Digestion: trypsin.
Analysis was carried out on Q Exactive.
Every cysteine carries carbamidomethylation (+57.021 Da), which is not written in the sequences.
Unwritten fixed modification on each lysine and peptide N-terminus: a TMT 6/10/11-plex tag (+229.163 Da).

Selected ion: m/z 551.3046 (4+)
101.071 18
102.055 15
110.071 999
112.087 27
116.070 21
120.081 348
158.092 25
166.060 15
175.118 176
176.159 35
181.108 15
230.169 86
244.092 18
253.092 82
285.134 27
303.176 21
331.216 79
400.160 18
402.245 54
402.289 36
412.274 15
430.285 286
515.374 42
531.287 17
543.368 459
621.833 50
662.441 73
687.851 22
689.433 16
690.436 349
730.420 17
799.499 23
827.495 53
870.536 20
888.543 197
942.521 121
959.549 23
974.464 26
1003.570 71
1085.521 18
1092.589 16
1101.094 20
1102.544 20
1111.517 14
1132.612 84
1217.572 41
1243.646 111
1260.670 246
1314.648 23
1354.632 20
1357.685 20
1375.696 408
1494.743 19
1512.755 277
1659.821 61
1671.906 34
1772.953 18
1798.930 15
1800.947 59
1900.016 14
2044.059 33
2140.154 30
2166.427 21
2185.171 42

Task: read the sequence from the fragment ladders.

Precursor at m/z 551.3046 and 4+, hence neutral mass 2201.189 Da.

With water plus a proton (19.018) as the starting point, the y ladder from the C-terminus reads:
y1 175.118: +156.100 = R
y2 303.176: +128.058 = Q
y3 402.245: +99.069 = V
y4 531.287: +129.042 = perhaps E
y5 888.543: +357.256 = K(+229.16)
y6 1003.570: +115.027 = D
y7 1132.612: +129.042 = E
y8 1260.670: +128.058 = Q
y9 1375.696: +115.026 = D
y10 1512.755: +137.059 = H
y11 1659.821: +147.066 = F
From the final y ion to the full peptide (MH+): 542.38 = a gap that this step does not resolve

Start at 1.007 (a proton) and follow the b series from the N-terminus:
b1 331.216: +330.209 = T with the terminal +229.16
b2 430.285: +99.069 = V
b3 543.368: +113.083 = L/I
b4 690.436: +147.068 = F
b5 827.495: +137.059 = H
b6 942.521: +115.026 = D
b(n) 1314.648: +372.127 = a gap that this step does not resolve
b(n) 1671.906: +357.258 = K(+229.16)
b(n) 1800.947: +129.041 = perhaps E
b(n) 1900.016: +99.069 = V
Interval from the last b ion to the full peptide (MH+ less H2O): 284.17 = a mass that would fit Q + R

These steps get as far as TVLFHDQEDK[129.041]VQR, leaving the gaps open. Any L could be I.

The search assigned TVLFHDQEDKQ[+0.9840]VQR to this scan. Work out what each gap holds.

Gap 129.041 -> Q[+0.9840] (129.043)
The whole peptide comes to 2201.185 Da, against 2201.189 measured.

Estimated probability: 0.99
Annotation: {"101.071": "Imm-Q", "102.055": "Imm-E", "110.071": "Imm-H", "112.087": "Imm-R-NH3", "120.081": "Imm-F", "158.092": "y1-NH3", "175.118": "y1", "230.169": "whole tag", "244.092": "int. DQ", "253.092": "int. HD", "285.134": "int. FH", "303.176": "y2", "331.216": "b1", "400.160": "int. FHD", "402.245": "y3", "402.289": "a2", "412.274": "b2-H2O", "430.285": "b2", "515.374": "a3", "531.287": "y4", "543.368": "b3", "621.833": "y8-H2O 2+", "662.441": "a4", "690.436": "b4", "799.499": "a5", "827.495": "b5", "888.543": "y5", "942.521": "b6", "1003.570": "y6", "1132.612": "y7", "1243.646": "y8-NH3", "1260.670": "y8", "1314.648": "b9", "1357.685": "y9-H2O", "1375.696": "y9", "1494.743": "y10-H2O", "1512.755": "y10", "1659.821": "y11", "1671.906": "b10", "1772.953": "a11", "1800.947": "b11", "1900.016": "b12"}